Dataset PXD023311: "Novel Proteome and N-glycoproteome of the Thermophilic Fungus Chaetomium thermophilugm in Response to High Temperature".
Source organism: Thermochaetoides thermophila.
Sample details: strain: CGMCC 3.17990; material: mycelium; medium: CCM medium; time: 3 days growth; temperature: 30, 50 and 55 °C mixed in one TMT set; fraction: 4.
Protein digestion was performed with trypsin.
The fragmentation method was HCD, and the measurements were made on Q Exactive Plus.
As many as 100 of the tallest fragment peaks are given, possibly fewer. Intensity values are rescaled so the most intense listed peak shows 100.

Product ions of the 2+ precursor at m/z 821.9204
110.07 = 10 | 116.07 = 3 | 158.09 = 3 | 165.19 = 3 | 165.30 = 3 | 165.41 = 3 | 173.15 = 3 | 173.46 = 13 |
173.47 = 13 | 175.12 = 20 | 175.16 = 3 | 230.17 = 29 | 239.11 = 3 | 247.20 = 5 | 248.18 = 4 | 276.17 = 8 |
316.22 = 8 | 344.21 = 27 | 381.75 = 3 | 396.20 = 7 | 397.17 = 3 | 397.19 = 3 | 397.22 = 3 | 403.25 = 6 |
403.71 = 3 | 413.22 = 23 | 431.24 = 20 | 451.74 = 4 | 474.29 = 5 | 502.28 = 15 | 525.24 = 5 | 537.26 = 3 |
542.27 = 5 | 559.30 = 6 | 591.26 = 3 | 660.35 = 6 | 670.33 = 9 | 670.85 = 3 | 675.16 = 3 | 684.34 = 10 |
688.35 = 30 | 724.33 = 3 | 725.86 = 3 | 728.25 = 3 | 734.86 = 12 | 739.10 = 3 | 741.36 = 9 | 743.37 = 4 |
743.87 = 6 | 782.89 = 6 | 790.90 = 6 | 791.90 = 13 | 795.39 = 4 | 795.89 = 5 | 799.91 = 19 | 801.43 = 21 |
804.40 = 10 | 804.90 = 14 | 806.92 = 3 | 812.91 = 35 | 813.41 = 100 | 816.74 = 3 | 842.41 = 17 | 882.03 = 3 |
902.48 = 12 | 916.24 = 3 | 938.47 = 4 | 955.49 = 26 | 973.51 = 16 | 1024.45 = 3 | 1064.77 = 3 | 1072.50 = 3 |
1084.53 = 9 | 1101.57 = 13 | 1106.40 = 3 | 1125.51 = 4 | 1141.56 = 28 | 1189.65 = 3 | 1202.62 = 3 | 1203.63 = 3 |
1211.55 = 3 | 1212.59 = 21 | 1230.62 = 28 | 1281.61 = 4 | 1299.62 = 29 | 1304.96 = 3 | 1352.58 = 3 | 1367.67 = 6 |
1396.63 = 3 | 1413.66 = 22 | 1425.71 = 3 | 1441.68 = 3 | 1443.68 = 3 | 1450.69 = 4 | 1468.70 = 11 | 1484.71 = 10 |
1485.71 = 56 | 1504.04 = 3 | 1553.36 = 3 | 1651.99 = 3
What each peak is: y1 +R (175.12) | y2 +T (276.17) | y3 +H (413.22) | y4 +E (542.27) | y6 +AQ (741.36) | y7 +T (842.41) | y8 +I (955.49) | y9 +E (1084.53) | y10 +G (1141.56) | y11 +A (1212.59) | y12 +S (1299.62) | b1 +(tmt)-N (344.21) | b2 +S (431.24) | b3 +A (502.28) | b4 +G (559.30) | b5 +E (688.35) | b6 +I (801.43) | b7 +T (902.48) | b8 +A (973.51) | b9 +Q (1101.57) | b10 +E (1230.62) | b11 +H (1367.67) | b11++ (684.34) | b12++ +T (734.86) | y1-NH3 (158.09) | y3-NH3 (396.20) | y4-NH3 (525.24) | y6-NH3 (724.33) | y8-NH3 (938.47) | y12-H2O (1281.61) | b12-H2O++ (725.86) | a1 (316.22) | a2 (403.25) | a3 (474.29) | a5 (660.35) | a10 (1202.62) | precursor-H2O++ (812.91) | precursor-NH3++ (813.41) | internal-HT (239.11) | Imm-H (110.07) | cleaved tag (230.17) | a10 isotope (1203.63)
Best candidate: (tmt)-NSAGEITAQEHTR, probability 99%
Modified residues: a TMT 6/10/11-plex tag on the N-terminus | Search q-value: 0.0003 | Organism: Chaetomium thermophilum | Neutral mass: 1641.826 Da | Order not shown by the fragments: none